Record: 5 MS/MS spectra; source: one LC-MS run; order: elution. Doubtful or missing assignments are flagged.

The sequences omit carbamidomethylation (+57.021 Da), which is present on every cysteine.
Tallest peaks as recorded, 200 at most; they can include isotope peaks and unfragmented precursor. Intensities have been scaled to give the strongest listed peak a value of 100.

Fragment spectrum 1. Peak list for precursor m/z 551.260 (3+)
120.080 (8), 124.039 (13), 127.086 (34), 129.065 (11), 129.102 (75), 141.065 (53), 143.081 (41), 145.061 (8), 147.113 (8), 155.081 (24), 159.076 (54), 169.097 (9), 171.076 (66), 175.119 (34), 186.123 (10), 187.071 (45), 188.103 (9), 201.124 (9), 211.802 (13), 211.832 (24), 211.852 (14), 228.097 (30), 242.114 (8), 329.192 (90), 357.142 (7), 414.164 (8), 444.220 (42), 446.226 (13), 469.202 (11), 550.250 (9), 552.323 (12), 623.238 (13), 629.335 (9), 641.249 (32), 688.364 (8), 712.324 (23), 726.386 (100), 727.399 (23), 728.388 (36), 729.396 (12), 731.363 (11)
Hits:
1) GEP(+15.99)GGP(+15.99)GADGVPGKDGPR | less likely
Peak assignments: 175.119 -> y1 +R; 329.192 -> y3 +GP; 444.220 -> y4 +D; 629.335 -> y6 +GK; 726.386 -> y7 +P; 187.071 -> b2 +GE; 357.142 -> b4 +P(+15.99)G; 414.164 -> b5 +G; 159.076 -> a2; 228.097 -> P(+15.99)GG internal; 242.114 -> P(+15.99)GA internal; 469.202 -> P(+15.99)GGP(+15.99)GA internal

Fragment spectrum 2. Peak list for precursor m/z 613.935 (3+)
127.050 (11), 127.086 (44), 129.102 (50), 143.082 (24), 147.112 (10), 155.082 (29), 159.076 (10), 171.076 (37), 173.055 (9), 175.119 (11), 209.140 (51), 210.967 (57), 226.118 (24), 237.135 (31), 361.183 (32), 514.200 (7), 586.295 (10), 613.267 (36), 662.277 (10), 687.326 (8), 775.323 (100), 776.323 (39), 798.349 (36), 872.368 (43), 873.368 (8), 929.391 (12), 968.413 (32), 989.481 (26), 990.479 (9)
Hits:
1) GDFGHVGQP(+15.99)GPP(+15.99)GEDGER | more likely than not
Peak assignments: 175.119 -> y1 +R; 361.183 -> y3 +GE; 662.277 -> y6 +GED; 775.323 -> y7 +P(+15.99); 872.368 -> y8 +P; 929.391 -> y9 +G; 173.055 -> b2 +GD; 514.200 -> b5 +FGH; 798.349 -> b8 +VGQ; 968.413 -> b10 +P(+15.99)G; 127.086 -> GP-CO internal; 143.082 -> P(+15.99)G-CO internal; 155.082 -> GP internal; 171.076 -> P(+15.99)G internal; 209.140 -> HV-CO internal; 237.135 -> HV internal; 776.323 -> y7+i; 873.368 -> y8+i

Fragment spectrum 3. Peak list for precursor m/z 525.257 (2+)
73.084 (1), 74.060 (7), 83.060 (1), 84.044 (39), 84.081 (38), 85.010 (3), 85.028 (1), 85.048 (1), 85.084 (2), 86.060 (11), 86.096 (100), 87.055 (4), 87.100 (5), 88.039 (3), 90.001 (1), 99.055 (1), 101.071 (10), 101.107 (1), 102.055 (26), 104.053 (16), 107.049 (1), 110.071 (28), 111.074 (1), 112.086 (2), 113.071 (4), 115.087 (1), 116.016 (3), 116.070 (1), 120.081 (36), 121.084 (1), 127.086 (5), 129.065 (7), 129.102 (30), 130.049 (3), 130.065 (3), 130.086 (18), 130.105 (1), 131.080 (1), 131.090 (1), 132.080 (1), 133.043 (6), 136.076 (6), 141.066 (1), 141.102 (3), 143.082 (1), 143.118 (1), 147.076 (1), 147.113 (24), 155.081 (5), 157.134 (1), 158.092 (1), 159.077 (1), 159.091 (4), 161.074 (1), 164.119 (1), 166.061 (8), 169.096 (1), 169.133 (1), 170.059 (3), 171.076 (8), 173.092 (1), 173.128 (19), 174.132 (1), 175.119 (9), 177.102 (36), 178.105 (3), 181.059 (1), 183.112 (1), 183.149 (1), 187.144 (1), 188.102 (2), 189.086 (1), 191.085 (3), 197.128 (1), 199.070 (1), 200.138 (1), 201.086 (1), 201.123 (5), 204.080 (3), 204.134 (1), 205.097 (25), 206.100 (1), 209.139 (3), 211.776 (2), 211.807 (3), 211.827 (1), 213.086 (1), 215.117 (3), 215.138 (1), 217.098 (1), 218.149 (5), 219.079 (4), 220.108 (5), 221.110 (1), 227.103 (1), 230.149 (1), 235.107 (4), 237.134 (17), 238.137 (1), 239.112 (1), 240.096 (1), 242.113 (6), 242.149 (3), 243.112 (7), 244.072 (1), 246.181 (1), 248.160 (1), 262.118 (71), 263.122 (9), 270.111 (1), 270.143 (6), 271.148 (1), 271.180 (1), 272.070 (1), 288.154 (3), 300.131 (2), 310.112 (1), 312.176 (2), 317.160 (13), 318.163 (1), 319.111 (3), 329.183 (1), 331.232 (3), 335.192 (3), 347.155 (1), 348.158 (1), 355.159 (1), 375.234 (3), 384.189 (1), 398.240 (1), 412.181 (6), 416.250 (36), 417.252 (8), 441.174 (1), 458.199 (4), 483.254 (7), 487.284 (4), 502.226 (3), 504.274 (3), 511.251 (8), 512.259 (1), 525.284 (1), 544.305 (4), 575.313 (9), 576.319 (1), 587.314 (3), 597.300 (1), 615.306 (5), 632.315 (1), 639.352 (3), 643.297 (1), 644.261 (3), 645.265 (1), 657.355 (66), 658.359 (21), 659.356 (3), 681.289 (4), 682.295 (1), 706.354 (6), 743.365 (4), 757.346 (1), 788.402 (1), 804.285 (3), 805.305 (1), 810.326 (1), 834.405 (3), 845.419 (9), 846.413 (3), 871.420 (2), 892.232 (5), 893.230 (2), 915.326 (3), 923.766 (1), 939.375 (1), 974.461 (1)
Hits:
1) GFGMP(+15.99)GAP(+15.99)GVK | more likely than not
Peak assignments: 147.113 -> y1 +K; 246.181 -> y2 +V; 416.250 -> y4 +P(+15.99)G; 487.284 -> y5 +A; 544.305 -> y6 +G; 657.355 -> y7 +P(+15.99); 329.183 -> y7^2; 788.402 -> y8 +M; 845.419 -> y9 +G; 205.097 -> b2 +GF; 262.118 -> b3 +G; 129.102 -> y1-H2O; 130.086 -> y1-NH3; 398.240 -> y4-H2O; 177.102 -> a2; 242.113 -> P(+15.99)GA internal; 270.143 -> P(+15.99)GV internal; 355.159 -> P(+15.99)GAP(+15.99) internal; 412.181 -> P(+15.99)GAP(+15.99)G internal; 511.251 -> P(+15.99)GAP(+15.99)GV internal; 84.081 -> imm. K-NH3; 101.107 -> imm. K; 104.053 -> imm. M; 120.081 -> imm. F; 121.084 -> imm. F+i; 131.090 -> y1-NH3+i; 178.105 -> a2+i; 206.100 -> b2+i; 263.122 -> b3+i; 271.148 -> P(+15.99)GV internal+i; 417.252 -> y4+i; 658.359 -> y7+i; 659.356 -> y7+2i

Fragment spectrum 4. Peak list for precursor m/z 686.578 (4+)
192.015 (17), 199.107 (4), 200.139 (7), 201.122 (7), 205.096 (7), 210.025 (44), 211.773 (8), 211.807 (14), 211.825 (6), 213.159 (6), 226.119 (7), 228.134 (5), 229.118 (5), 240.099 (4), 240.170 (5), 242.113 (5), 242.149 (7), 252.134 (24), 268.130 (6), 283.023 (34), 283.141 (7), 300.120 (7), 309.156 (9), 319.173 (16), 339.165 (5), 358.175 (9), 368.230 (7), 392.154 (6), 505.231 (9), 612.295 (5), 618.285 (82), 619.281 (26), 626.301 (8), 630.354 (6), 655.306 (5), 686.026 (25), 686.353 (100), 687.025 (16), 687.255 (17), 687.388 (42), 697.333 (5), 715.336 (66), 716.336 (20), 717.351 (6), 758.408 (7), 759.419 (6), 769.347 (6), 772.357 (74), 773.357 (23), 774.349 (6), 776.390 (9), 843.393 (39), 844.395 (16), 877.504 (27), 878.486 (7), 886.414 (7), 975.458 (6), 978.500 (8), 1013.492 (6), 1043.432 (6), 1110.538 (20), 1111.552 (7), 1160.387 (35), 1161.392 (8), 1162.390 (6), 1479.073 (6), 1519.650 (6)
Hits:
1) QGPSGASGERGPP(+15.99)GPMGPPGLAGPP(+15.99)GESGR | less likely
Peak assignments: 319.173 -> y3 +SGR; 505.231 -> y5 +GE; 618.285 -> y6 +P(+15.99); 715.336 -> y7 +P; 358.175 -> y7^2; 772.357 -> y8 +G; 843.393 -> y9 +A; 1013.492 -> y11 +GL; 1110.538 -> y12 +P; 283.141 -> b3 +QGP; 626.301 -> b14^2; 697.333 -> y7-H2O; 1519.650 -> b17-NH3; 226.119 -> AGP internal; 242.113 -> GPS internal; 242.149 -> GLA internal; 252.134 -> GPP internal; 268.130 -> GPP(+15.99) internal; 300.120 -> P(+15.99)GE internal; 309.156 -> GPPG internal; 339.165 -> AGPP(+15.99) internal; 716.336 -> y7+i; 773.357 -> y8+i; 844.395 -> y9+i

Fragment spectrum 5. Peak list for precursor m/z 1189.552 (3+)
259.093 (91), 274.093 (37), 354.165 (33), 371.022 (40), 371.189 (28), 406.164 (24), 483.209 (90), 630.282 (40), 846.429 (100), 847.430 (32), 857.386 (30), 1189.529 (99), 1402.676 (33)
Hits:
1) QLEEFLNQSSPFYFWMN(+0.98)GDRIDSLLENDR picked at isotope +2 | about even
2) QLEEFLN(+0.98)QSSPFYFWMNGDRIDSLLENDR picked at isotope +2 | less likely
3) Q(+0.98)LEEFLNQSSPFYFWMNGDRIDSLLENDR picked at isotope +2 | less likely
Peak assignments, taking the likeliest candidate: 846.429 -> y7; 1402.676 -> y12; 371.189 -> b3 +QLE; 354.165 -> b3-NH3; 483.209 -> b4-NH3; 630.282 -> b5-NH3; 259.093 -> EE internal; 406.164 -> EEF internal; 847.430 -> y7+i

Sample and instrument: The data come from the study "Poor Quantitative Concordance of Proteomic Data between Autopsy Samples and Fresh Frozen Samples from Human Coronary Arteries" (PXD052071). Sample species: Homo sapiens. Sample conditions: material: left anterior descending coronary artery, distal segment. The protein sample was treated with trypsin for digestion. These are HCD spectra acquired on Q Exactive HF.